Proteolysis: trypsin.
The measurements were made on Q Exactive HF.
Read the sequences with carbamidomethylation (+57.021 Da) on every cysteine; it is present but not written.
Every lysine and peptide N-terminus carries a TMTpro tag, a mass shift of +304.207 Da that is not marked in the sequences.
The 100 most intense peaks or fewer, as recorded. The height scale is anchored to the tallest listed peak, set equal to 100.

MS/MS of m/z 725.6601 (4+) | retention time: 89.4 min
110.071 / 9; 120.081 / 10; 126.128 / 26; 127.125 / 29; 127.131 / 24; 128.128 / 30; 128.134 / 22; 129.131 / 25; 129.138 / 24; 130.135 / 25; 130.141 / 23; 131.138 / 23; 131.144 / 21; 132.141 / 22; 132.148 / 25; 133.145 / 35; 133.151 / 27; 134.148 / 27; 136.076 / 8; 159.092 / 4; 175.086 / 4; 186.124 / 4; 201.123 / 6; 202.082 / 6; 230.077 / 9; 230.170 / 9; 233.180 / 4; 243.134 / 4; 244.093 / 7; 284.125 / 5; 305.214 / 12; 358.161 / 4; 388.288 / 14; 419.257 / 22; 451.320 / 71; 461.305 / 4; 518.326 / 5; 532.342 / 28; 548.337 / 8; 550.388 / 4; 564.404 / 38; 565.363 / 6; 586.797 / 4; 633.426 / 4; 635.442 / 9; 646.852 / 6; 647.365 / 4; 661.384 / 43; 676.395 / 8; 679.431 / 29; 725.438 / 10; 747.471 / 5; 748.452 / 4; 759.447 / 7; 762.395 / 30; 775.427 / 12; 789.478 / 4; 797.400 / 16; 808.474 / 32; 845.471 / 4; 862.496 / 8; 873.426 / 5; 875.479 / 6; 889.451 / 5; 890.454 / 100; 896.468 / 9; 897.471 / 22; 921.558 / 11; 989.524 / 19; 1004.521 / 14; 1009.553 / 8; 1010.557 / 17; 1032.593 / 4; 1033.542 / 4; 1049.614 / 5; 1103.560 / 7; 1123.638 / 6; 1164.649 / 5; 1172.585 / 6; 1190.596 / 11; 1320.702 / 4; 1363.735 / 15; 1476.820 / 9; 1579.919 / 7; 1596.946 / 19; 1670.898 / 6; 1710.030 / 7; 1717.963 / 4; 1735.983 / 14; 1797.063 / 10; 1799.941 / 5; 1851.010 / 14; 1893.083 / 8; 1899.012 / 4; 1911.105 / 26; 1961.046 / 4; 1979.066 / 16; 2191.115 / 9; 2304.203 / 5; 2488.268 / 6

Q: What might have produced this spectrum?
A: NLENDVNSLKDQLEDLK [0.99]

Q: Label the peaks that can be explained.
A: 126.128 [tag reporter], 127.125 [tag reporter], 127.131 [tag reporter], 128.128 [tag reporter], 128.134 [tag reporter], 129.131 [tag reporter], 129.138 [tag reporter], 130.135 [tag reporter], 130.141 [tag reporter], 131.138 [tag reporter], 131.144 [tag reporter], 132.141 [tag reporter], 132.148 [tag reporter], 133.145 [tag reporter], 133.151 [tag reporter], 134.148 [tag reporter], 201.123 [SL internal], 202.082 [NS internal], 230.077 [ND internal], 243.134 [LE internal], 244.093 [EN internal], 305.214 [tag ion], 358.161 [LED internal], 419.257 [b(1)], 451.320 [y(1)], 532.342 [b(2)], 548.337 [KD internal], 564.404 [y(2)], 633.426 [SLK internal], 661.384 [b(3)], 676.395 [KDQ internal], 679.431 [y(3)], 747.471 [NSLK internal], 748.452 [SLKD internal], 775.427 [b(4)], 789.478 [LKDQ internal], 808.474 [y(4)], 873.426 [b(5)-NH3], 890.454 [b(5)], 921.558 [y(5)], 989.524 [b(6)], 1032.593 [y(6)-NH3], 1049.614 [y(6)], 1103.560 [b(7)], 1164.649 [y(7)], 1172.585 [b(8)-H2O], 1190.596 [b(8)], 1579.919 [y(8)-NH3], 1596.946 [y(8)], 1710.030 [y(9)], 1717.963 [b(10)-H2O], 1735.983 [b(10)], 1797.063 [y(10)], 1851.010 [b(11)], 1893.083 [y(11)-H2O], 1911.105 [y(11)], 1961.046 [b(12)-H2O], 1979.066 [b(12)]

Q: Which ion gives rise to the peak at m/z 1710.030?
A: The peak at m/z 1710.030 comes from y(9), that is, the last 9 residues (LKDQLEDLK), charge 1+.

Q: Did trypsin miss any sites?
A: No cut occurred after K10, so the count is 1.

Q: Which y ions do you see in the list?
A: y1, y2, y3, y4, y5, y6, y7, y8, y9, y10 and y11.